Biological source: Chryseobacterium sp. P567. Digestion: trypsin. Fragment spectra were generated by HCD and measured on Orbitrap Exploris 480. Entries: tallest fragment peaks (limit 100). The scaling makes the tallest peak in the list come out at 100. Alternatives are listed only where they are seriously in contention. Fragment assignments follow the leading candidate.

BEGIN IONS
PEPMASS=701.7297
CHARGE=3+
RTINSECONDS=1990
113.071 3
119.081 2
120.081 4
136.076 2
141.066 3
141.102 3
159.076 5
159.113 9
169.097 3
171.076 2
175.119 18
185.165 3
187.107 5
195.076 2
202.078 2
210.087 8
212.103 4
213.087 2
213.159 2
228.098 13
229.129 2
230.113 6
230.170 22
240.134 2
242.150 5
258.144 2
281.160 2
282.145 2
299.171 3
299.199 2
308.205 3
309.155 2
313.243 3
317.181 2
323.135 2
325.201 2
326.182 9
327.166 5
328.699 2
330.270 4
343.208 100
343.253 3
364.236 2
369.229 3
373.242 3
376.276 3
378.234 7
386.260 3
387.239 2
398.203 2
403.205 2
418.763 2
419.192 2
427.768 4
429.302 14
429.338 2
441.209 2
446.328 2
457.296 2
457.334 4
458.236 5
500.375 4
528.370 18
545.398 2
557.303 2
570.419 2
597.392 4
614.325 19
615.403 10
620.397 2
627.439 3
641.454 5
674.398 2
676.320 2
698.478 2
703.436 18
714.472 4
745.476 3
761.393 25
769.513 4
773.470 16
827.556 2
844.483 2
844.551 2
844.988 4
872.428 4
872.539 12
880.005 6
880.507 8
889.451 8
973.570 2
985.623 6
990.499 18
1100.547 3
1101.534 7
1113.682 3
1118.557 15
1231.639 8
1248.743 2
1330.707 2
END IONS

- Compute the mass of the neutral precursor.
  The neutral mass is 2102.167 Da, from (m/z − 1.00728) × 3.

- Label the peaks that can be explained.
  - 120.08: F immonium
- 141.07: b2-H2O
- 141.10: internal-PA-CO
- 159.08: b2
- 159.11: internal-SV-CO
- 169.10: internal-PA
- 175.12: y1
- 185.17: internal-VL-CO
- 187.11: internal-SV
- 212.10: internal-QT-H2O
- 213.09: internal-DP
- 213.16: internal-VL
- 228.10: b3-H2O
- 229.13: y2-NH3
- 230.11: internal-QT
- 230.17: whole tag
- 240.13: internal-SVA-H2O
- 242.15: internal-LQ
- 258.14: internal-SVA
- 325.20: y3-H2O
- 326.18: y3-NH3
- 327.17: b4-H2O
- 343.21: y3
- 378.23: b6-H2O(2+)
- 387.24: b6(2+)
- 398.20: b5-H2O
- 419.19: internal-FGVD
- 427.77: b7-H2O(2+)
- 429.30: internal-AK(+229.16)
- 429.34: internal-K(+229.16)V-CO
- 441.21: y4-NH3
- 457.33: internal-K(+229.16)V
- 458.24: y4
- 528.37: internal-VAK(+229.16)
- 557.30: y5
- 570.42: internal-K(+229.16)VL
- 614.33: y6
- 615.40: internal-SVAK(+229.16)
- 627.44: internal-VAK(+229.16)V
- 641.45: internal-AK(+229.16)VL
- 698.48: internal-K(+229.16)VLQ
- 745.48: a6
- 761.39: y7
- 773.47: b6
- 844.48: y13(2+)
- 872.43: y8-NH3
- 872.54: b7
- 880.01: y14(2+)
- 880.51: y14(2+) isotope
- 889.45: y8
- 985.62: b8
- 990.50: y9
- 1100.55: y10-H2O
- 1101.53: y10-NH3
- 1113.68: b9
- 1118.56: y10
- 1231.64: y11
- 1330.71: y12

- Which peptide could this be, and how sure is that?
  1. GTSVAK(+229.16)VLQTQFGVDPAR - 0.99

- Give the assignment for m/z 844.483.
  The m/z 844.483 peak is y13(2+), meaning the last 13 residues (KVLQTQFGVDPAR), charge 2+.

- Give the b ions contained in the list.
  b2, b6, b7, b8 and b9.

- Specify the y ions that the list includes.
  y1, y3, y4, y5, y6, y7, y8, y9, y10, y11, y12, y13 and y14.